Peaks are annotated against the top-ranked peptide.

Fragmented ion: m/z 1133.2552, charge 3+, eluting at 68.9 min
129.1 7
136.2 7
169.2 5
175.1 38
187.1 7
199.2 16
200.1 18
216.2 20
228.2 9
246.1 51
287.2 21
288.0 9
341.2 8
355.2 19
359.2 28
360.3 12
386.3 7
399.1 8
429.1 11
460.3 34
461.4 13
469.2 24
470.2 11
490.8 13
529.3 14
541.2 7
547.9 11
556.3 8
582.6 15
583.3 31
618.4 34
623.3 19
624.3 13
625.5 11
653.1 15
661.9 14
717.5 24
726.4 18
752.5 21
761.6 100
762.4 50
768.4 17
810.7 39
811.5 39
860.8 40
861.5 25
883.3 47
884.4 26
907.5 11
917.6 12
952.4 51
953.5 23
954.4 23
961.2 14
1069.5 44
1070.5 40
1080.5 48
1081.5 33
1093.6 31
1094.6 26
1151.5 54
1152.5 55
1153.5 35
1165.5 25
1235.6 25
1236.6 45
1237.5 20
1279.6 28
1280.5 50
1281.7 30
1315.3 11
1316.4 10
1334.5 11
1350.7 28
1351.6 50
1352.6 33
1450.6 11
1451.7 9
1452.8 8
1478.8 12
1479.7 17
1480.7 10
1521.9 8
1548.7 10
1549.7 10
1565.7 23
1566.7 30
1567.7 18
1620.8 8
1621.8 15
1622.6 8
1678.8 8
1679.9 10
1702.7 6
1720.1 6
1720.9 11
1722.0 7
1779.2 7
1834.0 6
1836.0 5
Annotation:
175.1,y1 +R
246.1,y2 +A
359.2,y3 +L
460.3,y4 +T
623.3,y5 +Y
952.4,y8 +NSQ
1080.5,y9 +Q
1151.5,y10 +A
1279.6,y11 +Q
1350.7,y12 +A
1478.8,y13 +Q
1565.7,y14 +S
1678.8,y15 +L
1621.8,y31 2+
355.2,b3 +RVV
469.2,b4 +N
768.4,b7 +PSD
883.3,b8 +D
490.8,b9 2+ +P
1093.6,b10 +I
1235.6,b12 +AA
618.4,b12 2+
661.9,b13 2+ +S
1450.6,b14 +Q
726.4,b14 2+
761.6,b15 2+ +A
1620.8,b16 +V
810.7,b16 2+
860.8,b17 2+ +V
1280.5,b25 2+
341.2,y3-H2O
1548.7,y14-NH3
1315.3,b26-H2O 2+
129.1,a1
228.2,a2
136.2,imm(Y)
461.4,y4 isotope
884.4,b8 isotope
953.5,y8 isotope
1081.5,y9 isotope
1094.6,b10 isotope
1451.7,b14 isotope
1549.7,y14-NH3 isotope
1679.9,y15 isotope
Rank 1: RVVNPSDDPIAASQAVVLSQAQAQNSQYTLAR
Match probability: 99%
Mods: none | Elemental formula: C144H237N45O50 | Theoretical neutral mass: 3396.7386 Da | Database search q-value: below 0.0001 | Measured neutral mass: 3396.744 Da

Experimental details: The digestion used trypsin. Mass spectrometer Orbitrap Fusion, fragmentation HCD. Fragment m/z values are accurate only to about 0.5.